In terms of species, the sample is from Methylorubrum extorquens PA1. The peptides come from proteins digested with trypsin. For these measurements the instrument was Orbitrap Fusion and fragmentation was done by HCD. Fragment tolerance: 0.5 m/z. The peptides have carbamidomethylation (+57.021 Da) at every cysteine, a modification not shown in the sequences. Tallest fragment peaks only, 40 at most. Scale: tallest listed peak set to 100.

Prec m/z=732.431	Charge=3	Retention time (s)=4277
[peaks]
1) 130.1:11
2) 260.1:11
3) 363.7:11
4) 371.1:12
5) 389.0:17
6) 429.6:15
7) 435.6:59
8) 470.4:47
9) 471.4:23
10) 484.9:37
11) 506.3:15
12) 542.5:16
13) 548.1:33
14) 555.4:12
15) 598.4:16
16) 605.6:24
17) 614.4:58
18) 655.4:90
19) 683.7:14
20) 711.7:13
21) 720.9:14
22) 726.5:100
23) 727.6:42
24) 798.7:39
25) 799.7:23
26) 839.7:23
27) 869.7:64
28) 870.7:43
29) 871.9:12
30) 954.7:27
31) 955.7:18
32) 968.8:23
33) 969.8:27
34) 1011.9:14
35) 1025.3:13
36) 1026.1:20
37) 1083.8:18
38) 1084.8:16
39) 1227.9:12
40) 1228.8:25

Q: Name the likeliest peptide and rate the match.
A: NRLASIALDGTDVASIKPLLK (prob. 0.99)

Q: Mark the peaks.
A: 435.6 [y8++] | 470.4 [y4] | 484.9 [y9++] | 506.3 [b10++] | 542.5 [b5 or y10++] | 548.1 [b11-H2O++] | 605.6 [b12-H2O++] | 614.4 [b12++] | 655.4 [b6] | 711.7 [y6] | 726.5 [b7] | 727.6 [b7 isotope] | 798.7 [y7] | 839.7 [b8] | 869.7 [y8] | 870.7 [y8 isotope] | 968.8 [y9] | 1025.3 [b20++] | 1083.8 [y10] | 1084.8 [y10 isotope] | 1227.9 [b12]

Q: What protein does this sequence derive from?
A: Large ribosomal subunit protein uL10 (rplJ, A9W8N6), residues 55 to 75.

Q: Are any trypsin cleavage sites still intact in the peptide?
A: The missed-cleavage count is 1, with no cut after R2.

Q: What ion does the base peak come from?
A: m/z 726.5, ion b7, the first 7 residues (NRLASIA), charge 1+.